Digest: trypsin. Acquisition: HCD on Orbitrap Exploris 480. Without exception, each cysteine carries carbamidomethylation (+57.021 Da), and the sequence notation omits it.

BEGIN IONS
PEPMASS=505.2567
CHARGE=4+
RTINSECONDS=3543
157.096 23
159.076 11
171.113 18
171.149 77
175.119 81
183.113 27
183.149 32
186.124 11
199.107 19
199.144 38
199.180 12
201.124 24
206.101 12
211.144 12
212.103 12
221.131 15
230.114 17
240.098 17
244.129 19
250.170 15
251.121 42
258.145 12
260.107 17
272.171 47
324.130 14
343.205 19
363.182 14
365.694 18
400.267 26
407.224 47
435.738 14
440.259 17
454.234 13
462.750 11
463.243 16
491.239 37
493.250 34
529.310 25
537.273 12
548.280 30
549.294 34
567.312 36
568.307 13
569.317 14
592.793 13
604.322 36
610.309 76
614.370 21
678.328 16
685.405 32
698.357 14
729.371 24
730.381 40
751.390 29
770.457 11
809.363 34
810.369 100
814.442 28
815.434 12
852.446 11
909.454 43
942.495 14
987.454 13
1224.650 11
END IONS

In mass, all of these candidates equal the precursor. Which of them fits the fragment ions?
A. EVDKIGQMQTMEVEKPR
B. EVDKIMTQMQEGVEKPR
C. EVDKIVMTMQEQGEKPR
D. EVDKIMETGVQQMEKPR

B, EVDKIMTQMQEGVEKPR.

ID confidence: near certain, 99%
Explained peaks: 175.119: y1; 201.124: a2; 272.171: y2; 343.205: y6++; 400.267: y3; 454.234: b4-H2O; 462.750: y8-H2O++; 463.243: y8-NH3++; 529.310: y4; 537.273: y9++; 567.312: b5-H2O; 592.793: y10-NH3++; 685.405: y6; 698.357: b6-H2O; 814.442: y7; 942.495: y8